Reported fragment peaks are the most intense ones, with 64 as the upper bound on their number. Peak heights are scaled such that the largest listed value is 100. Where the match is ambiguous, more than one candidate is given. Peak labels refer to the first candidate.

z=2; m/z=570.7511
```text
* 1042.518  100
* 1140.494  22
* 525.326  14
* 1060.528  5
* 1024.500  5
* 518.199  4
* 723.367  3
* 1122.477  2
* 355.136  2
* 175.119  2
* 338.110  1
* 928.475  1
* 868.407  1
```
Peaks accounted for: 175.119 is y1, 525.326 is y4, 928.475 is y9-H3PO4, 518.199 is b7-H3PO4, 868.407 is b10-H3PO4, 1140.494 is precursor
Shortlist: {"GGGGGYS[Phospho]PPRR": "90%"}
Modifications: phosphorylation on S7 | Explained intensity: 27% | Backbone bonds with an ion: 2 of 10 | Observed mass: 1139.488 Da | Order not shown by the fragments: G1-S7, P8-R10

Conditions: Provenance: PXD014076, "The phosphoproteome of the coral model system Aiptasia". The sample was prepared from Exaiptasia diaphana. Sample conditions: material: whole anemones; extract: TiO2 phosphopeptide enrichment after high pH fractionation. Protein cleavage by trypsin. Where isotope peaks gave a fragment's charge, it was converted to its singly charged m/z.